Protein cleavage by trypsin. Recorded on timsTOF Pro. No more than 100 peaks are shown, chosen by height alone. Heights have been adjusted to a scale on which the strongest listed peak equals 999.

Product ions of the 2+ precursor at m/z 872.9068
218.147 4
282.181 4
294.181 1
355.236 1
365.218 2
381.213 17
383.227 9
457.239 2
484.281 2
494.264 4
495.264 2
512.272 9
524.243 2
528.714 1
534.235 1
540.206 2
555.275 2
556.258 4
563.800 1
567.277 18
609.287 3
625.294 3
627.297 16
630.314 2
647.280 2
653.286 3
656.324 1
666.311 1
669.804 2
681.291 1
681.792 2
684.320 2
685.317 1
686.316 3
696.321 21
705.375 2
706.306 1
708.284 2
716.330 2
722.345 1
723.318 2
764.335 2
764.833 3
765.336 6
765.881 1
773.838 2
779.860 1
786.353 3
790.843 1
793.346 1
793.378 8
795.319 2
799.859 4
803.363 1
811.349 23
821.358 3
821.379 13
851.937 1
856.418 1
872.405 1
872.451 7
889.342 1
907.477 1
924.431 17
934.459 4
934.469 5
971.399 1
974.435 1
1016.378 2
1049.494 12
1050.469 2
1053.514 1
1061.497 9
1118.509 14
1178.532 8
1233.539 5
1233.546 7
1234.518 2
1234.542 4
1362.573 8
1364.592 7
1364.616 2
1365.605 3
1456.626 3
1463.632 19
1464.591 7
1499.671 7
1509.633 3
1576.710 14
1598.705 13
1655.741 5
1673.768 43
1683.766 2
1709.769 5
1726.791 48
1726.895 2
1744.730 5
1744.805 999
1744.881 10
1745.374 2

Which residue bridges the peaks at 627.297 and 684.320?
The difference is 57.023, which corresponds to glycine (G), residue mass 57.021.

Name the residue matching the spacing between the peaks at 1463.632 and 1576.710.
Between the peaks lies a gap of 113.078, matching leucine or isoleucine (L/I), for which the residue mass is 113.084.

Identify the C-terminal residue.
The residue is lysine (K).

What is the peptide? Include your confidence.
1. APLTEDGHIDEGEYAK (confidence 0.99)

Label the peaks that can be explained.
  218.147 y2+
  282.181 b3+
  355.236 a4+
  365.218 b4-H2O+
  381.213 y3+
  383.227 b4+
  484.281 a5+
  494.264 b5-H2O+
  495.264 b5-H2O+ iso1
  512.272 b5+
  567.277 y5+
  609.287 b6-H2O+
  627.297 b6+
  656.324 a7+
  666.311 b7-H2O+
  681.792 y12++
  684.320 b7+
  696.321 y6+
  723.318 y13-H2O++
  764.335 b14++
  764.833 b14++ iso1
  765.336 b14++ iso2
  779.860 y14-H2O++
  790.843 b15-H2O++
  793.346 y7-H2O+
  799.859 b15++
  803.363 b8-H2O+
  811.349 y7+
  821.379 b8+
  924.431 y8+
  934.459 b9+
  1049.494 b10+
  1061.497 y9+
  1118.509 y10+
  1178.532 b11+
  1233.539 y11+
  1234.542 y11+ iso1
  1362.573 y12+
  1364.592 b13+
  1365.605 b13+ iso1
  1463.632 y13+
  1509.633 b14-H2O+
  1576.710 y14+
  1598.705 b15+
  1655.741 y15-H2O+
  1673.768 y15+
  1744.805 prec+

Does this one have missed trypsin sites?
None present.

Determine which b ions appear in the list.
b3, b4, b5, b6, b7, b8, b9, b10, b11, b13, b14 and b15.